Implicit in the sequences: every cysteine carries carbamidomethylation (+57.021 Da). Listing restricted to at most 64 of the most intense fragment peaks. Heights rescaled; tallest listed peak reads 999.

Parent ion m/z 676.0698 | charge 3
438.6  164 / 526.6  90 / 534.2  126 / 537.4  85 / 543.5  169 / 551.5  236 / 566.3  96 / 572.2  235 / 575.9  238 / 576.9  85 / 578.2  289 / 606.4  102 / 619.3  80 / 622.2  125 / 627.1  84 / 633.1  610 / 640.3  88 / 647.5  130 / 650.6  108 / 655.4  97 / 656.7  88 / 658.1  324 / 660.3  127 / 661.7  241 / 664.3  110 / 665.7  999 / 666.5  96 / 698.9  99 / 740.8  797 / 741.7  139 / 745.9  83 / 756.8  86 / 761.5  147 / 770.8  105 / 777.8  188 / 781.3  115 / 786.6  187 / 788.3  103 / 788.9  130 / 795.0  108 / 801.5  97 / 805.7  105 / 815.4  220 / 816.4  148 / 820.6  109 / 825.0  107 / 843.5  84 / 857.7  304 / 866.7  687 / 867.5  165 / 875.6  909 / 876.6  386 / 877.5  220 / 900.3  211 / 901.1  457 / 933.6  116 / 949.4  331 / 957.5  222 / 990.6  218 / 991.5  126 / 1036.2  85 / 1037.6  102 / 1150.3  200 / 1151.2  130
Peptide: KPVILVLLCGGPVDVTFAK, confident
Modified residues: only the fixed ones | Formula: C95H160N22O24S | Calculated mass: 2025.1697 Da | Mass error: +8.8 ppm | Intensity explained: 15% | Backbone bonds with an ion: 8 of 18 | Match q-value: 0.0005 | Protein: Beta-D-xylosidase (Os02g0752200, A0A0P0VQ41) | Residues: 531-549 | Order taken from the database: V3-I4, L7-C9, G11-V15, T16-K19
Assignments: 551.5 -> b5, 575.9 -> y11²⁺ or b11²⁺, 650.6 -> b6, 781.3 -> b15²⁺, 795.0 -> y15²⁺, 901.1 -> y17²⁺, 933.6 -> y9, 949.4 -> y18²⁺, 990.6 -> y10, 991.5 -> y10+i

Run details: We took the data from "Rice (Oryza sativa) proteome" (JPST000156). Organism(s): Oryza sativa. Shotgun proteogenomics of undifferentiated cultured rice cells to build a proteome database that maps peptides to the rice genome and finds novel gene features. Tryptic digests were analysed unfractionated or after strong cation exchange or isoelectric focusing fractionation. The sample: material: undifferentiated cultured cells; extract: tryptic digest; fraction: IEF fraction 5. Enzyme used for proteolysis: trypsin. The instrument in this experiment was LTQ Orbitrap. Low-resolution MS/MS; allow 0.5 m/z on fragment masses.